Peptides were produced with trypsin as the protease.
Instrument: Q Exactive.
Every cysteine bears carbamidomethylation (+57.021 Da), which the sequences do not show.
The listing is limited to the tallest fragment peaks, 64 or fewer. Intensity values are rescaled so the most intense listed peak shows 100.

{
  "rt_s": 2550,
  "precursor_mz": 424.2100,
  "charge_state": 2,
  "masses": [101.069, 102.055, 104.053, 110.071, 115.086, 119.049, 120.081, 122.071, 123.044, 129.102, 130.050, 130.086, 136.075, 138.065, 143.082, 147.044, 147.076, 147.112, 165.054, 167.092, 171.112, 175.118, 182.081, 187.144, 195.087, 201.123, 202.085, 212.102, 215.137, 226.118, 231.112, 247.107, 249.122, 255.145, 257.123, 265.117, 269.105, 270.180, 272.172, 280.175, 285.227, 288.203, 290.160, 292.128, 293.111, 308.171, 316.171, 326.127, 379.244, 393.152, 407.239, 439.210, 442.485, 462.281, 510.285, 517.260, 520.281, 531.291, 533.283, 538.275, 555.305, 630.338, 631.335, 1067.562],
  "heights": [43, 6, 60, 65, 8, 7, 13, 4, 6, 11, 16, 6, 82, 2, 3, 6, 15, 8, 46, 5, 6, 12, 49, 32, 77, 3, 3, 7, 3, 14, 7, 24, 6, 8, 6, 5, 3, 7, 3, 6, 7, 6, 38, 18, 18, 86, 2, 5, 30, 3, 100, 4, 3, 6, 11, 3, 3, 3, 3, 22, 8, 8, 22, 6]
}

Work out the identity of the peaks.
y1+ +Y (182.081), b2+ +HG (195.087), b3+ +L (308.171), b4+ +V (407.239), b5+ +M (538.275), y2-H2O+ (292.128), y2-NH3+ (293.111), b3-H2O+ (290.160), a2+ (167.092), a3+ (280.175), a4+ (379.244), a5+ (510.285), internal-GL (171.112), internal-GLV (270.180), M immonium (104.053), H immonium (110.071), Y immonium (136.075)

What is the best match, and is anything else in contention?
HGLVMQY
Match confidence: 0.95

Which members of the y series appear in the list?
y1.

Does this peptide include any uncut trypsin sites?
It has none.

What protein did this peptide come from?
ABC transporter domain-containing protein (HMPREF9195_00119, A0AA87NUA9, Treponema medium), residues 336 to 342.